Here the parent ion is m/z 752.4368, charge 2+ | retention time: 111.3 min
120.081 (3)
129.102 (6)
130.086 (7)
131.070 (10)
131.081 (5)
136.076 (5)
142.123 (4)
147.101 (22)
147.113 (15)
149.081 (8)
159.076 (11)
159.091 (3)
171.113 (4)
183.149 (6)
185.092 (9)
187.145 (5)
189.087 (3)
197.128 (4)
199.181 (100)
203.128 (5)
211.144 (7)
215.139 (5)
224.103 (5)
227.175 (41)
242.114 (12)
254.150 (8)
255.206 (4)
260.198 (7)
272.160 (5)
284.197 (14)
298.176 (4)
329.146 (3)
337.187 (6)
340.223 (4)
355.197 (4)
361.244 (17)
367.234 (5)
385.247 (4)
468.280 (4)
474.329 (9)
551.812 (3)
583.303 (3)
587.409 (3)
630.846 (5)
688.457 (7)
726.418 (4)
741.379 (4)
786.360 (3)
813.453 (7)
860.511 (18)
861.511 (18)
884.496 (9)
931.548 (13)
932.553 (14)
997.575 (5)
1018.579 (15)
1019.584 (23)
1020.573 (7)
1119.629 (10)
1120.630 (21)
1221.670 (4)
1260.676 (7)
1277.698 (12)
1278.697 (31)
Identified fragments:
  147.113 y1
  260.198 y2
  361.244 y3
  474.329 y4
  587.409 y5
  688.457 y6
  860.511 y8
  931.548 y9
  1018.579 y10
  1119.629 y11
  1277.698 y13
  227.175 b2
  284.197 b3
  385.247 b4
  129.102 y1-18
  130.086 y1-17
  1260.676 y13-17
  630.846 y13-17^2
  367.234 b4-18
  468.280 b5-18
  199.181 a2
  131.081 int(GT-28)
  159.076 int(GT)
  171.113 int(LG)
  187.145 int(TL-28)
  189.087 int(TS)
  197.128 int(TL-18)
  215.139 int(TL)
  254.150 int(LGT-18)
  272.160 int(LGT)
  861.511 y8 iso1
  932.553 y9 iso1
Candidate sequences: {"LLGTTSAGDTLLTIK": "99%"}
Formula: C66H118N16O23; Calculated monoisotopic mass: 1502.8556 Da; Error: +2.3 ppm; Matched intensity: 62%; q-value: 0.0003; Cleavage: one end was not made by the enzyme

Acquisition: Sample source (organism): Chlamydomonas reinhardtii. Sample conditions: strain: 21gr (CC-1690, mt+); genotype: wild type; material: cilia. Proteins were digested with trypsin. MS2 spectra: HCD, acquired on Q Exactive HF.